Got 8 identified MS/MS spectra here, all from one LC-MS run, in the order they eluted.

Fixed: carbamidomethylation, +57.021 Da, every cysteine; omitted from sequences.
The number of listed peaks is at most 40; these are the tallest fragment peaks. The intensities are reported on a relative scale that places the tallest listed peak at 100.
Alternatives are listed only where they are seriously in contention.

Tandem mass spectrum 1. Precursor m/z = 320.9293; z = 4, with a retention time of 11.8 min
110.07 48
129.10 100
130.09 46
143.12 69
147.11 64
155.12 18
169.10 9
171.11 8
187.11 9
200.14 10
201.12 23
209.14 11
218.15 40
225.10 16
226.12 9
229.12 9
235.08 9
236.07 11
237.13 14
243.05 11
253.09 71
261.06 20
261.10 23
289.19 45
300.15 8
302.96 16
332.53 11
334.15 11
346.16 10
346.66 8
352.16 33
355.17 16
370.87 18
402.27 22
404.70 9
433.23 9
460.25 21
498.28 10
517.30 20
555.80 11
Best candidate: AVDHVNKDIAAK
ID confidence: 99%
Competing matches: none
Cleavages seen: 7 of 11 | Order not fixed by the main ion series: A1-V2, H4-K7
Ion assignments: imm. H 110.07, y1-H2O 129.10, y1-NH3 130.09, a2 143.12, y1 147.11, b2 171.11, y2-H2O 200.14, y2-NH3 201.12, internal-HV-CO 209.14, y2 218.15, internal-DH-CO 225.10, internal-DI 229.12, internal-HV 237.13, internal-DH 253.09, y3 289.19, internal-DIA 300.15, y9³⁺ 332.53, internal-VDH 352.16, y10³⁺ 370.87, y4 402.27, y9²⁺ 498.28, y5 517.30, y10²⁺ 555.80

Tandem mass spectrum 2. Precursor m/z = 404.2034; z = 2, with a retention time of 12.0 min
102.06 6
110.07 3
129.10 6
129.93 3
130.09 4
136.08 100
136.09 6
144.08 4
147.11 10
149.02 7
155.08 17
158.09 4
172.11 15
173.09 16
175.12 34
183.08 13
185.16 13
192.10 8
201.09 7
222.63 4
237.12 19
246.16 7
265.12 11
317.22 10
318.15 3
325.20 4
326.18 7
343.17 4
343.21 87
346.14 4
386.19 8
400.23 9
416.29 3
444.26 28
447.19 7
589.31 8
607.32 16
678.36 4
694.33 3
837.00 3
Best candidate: EAYTPAR
ID confidence: 99%
Competing matches: none
Cleavages seen: 6 of 6 | Order not fixed by the main ion series: none
Ion assignments: a1 102.06, imm. Y 136.08, y1-NH3 158.09, a2 173.09, y1 175.12, b2-H2O 183.08, b2 201.09, y4²⁺ 222.63, internal-YT-CO 237.12, y2 246.16, internal-YT 265.12, y3-H2O 325.20, y3-NH3 326.18, y3 343.21, b3-H2O 346.14, y4 444.26, b4-H2O 447.19, y5-H2O 589.31, y5 607.32, y6 678.36

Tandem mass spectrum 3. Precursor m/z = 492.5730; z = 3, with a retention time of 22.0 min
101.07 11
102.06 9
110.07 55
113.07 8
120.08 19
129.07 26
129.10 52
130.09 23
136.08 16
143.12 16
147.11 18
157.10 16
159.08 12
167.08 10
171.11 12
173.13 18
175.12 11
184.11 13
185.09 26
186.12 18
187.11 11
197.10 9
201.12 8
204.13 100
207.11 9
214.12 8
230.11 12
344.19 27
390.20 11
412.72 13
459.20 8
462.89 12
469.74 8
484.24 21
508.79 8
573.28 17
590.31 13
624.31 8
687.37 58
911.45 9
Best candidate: AGTTSFSHPSLADGK
ID confidence: 90%
Competing matches: none
Cleavages seen: 10 of 14 | Order not fixed by the main ion series: A1-G2, S5-F6, S10-L11, A12-D13
Ion assignments: a2 101.07, imm. H 110.07, imm. F 120.08, b2 129.07, y1-H2O 129.10, y1-NH3 130.09, y1 147.11, internal-PS-CO 157.10, internal-GT 159.08, internal-PS-H2O 167.08, internal-SL-CO 173.13, internal-PS 185.09, y2-H2O 186.12, y2-NH3 187.11, internal-SL 201.12, y2 204.13, b3 230.11, y7²⁺ 344.19, y4 390.20, y8²⁺ 412.72, internal-SFSH 459.20, internal-PSLAD 484.24, y11²⁺ 573.28, y6 590.31, y7 687.37, y9 911.45

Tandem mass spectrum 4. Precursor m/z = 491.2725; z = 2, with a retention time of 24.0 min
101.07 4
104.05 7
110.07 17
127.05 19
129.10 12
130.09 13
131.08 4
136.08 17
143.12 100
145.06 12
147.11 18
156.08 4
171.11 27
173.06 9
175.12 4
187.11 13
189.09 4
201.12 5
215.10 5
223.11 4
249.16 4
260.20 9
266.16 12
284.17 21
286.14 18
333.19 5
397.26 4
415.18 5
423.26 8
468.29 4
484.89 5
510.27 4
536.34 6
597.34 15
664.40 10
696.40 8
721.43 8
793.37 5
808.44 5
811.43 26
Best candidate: GIDVEALHK
ID confidence: 99%
Competing matches: none
Cleavages seen: 7 of 8 | Order not fixed by the main ion series: G1-I2
Ion assignments: imm. H 110.07, y1-H2O 129.10, y1-NH3 130.09, a2 143.12, y1 147.11, b2 171.11, internal-DV-CO 187.11, internal-DV 215.10, y2-H2O 266.16, y2 284.17, b3 286.14, y3 397.26, internal-DVEA 415.18, y4 468.29, y5 597.34, y6 696.40, y7 811.43
Probably co-isolated: GDSGGALYLK, 2+, precursor 490.76. Ions: b2 173.06, y2 260.20, y3 423.26, y4 536.34, y6 664.40, y7 721.43

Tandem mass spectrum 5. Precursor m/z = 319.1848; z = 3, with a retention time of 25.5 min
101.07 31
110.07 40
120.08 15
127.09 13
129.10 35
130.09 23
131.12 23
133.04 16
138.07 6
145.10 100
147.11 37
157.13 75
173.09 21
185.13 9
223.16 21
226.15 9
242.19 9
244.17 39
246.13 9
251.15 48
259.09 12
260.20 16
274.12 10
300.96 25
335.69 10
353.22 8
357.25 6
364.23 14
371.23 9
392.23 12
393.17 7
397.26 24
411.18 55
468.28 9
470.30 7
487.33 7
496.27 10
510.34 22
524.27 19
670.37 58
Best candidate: TALCLHIK
ID confidence: 99%
Competing matches: none
Cleavages seen: 6 of 7 | Order not fixed by the main ion series: T1-A2
Ion assignments: imm. H 110.07, y1-H2O 129.10, y1-NH3 130.09, imm. C(cam) 133.04, a2 145.10, y1 147.11, b2 173.09, y2-H2O 242.19, y2 260.20, y5²⁺ 335.69, internal-LHI 364.23, y6²⁺ 392.23, y3 397.26, internal-CLH 411.18, y4 510.34, internal-LCLH 524.27, y5 670.37

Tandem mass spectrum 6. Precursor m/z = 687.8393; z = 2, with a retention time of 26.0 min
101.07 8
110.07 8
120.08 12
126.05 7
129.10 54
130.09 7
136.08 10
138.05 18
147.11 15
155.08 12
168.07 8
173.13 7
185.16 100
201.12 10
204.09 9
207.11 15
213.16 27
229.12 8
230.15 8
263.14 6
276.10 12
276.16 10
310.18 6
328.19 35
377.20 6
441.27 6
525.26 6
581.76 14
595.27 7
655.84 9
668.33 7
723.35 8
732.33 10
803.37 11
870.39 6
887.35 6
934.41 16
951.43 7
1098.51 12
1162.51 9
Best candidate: VIDLMAHM[+15.9949]ATKE
ID confidence: 99%
Competing matches: none
Cleavages seen: 8 of 11 | Order not fixed by the main ion series: V1-I2, M8-A9, K11-E12
Ion assignments: imm. H 110.07, a2 185.16, internal-ID-CO 201.12, b2 213.16, internal-ID 229.12, internal-TK 230.15, y2 276.16, b3-H2O 310.18, b3 328.19, y3 377.20, b4 441.27, y10²⁺ 581.76, y5 595.27, precursor-CH4SO²⁺ 655.84, y6-CH4SO 668.33, y6 732.33, y7 803.37, y8 934.41, y10-CH4SO 1098.51, y10 1162.51

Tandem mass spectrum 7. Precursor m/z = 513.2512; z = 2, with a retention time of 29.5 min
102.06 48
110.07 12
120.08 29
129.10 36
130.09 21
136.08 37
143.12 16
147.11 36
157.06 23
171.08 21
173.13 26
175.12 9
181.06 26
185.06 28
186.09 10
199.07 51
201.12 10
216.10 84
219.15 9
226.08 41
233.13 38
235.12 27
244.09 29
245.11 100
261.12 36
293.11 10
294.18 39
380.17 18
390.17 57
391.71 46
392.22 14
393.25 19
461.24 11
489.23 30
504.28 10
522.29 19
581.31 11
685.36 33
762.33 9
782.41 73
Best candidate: NEPYEVFK
ID confidence: 99%
Competing matches: none
Cleavages seen: 6 of 7 | Order not fixed by the main ion series: N1-E2
Ion assignments: imm. E 102.06, imm. F 120.08, y1-H2O 129.10, y1-NH3 130.09, imm. Y 136.08, y1 147.11, a2 216.10, b2-H2O 226.08, internal-PY-CO 233.13, b2 244.09, internal-PY 261.12, internal-YE 293.11, y2 294.18, internal-EPY 390.17, y6²⁺ 391.71, y3 393.25, internal-PYEV 489.23, y4-H2O 504.28, y4 522.29, y5 685.36, y6 782.41

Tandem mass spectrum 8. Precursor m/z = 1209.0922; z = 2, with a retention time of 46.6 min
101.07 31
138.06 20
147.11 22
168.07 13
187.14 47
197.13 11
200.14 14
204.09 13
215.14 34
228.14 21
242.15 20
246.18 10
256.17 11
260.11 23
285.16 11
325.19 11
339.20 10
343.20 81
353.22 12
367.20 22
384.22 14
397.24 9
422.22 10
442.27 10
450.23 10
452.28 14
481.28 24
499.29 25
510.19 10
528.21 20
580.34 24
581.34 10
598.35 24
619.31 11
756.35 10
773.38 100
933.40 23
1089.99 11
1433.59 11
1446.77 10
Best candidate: TIQVGVISWGTNDLCPGGNSDVK
ID confidence: 90%
Competing matches: none
Cleavages seen: 10 of 22 | Order not fixed by the main ion series: T1-I2, I7-L14, P16-G17, G18-D21
Ion assignments: imm. Q 101.07, y1 147.11, a2 187.14, b2-H2O 197.13, internal-QV-CO 200.14, b2 215.14, internal-QV 228.14, internal-IQ 242.15, y2 246.18, internal-VGV 256.17, internal-QVG 285.16, b3-H2O 325.19, b3 343.20, internal-QVGV 384.22, b4 442.27, b5-H2O 481.28, b5 499.29, internal-PGGNSD 528.21, b6-H2O 580.34, b6-NH3 581.34, b6 598.35, y6 619.31, y8-NH3 756.35, y8 773.38, y9 933.40

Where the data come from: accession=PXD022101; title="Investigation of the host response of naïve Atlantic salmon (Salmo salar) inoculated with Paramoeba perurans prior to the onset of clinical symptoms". Source organism: Salmo salar. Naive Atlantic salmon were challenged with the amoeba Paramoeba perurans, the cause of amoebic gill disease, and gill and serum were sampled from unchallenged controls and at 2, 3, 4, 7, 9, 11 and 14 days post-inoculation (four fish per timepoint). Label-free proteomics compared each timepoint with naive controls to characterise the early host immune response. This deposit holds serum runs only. Sample conditions: material: blood serum. enzyme=trypsin. These are HCD spectra acquired on Q Exactive.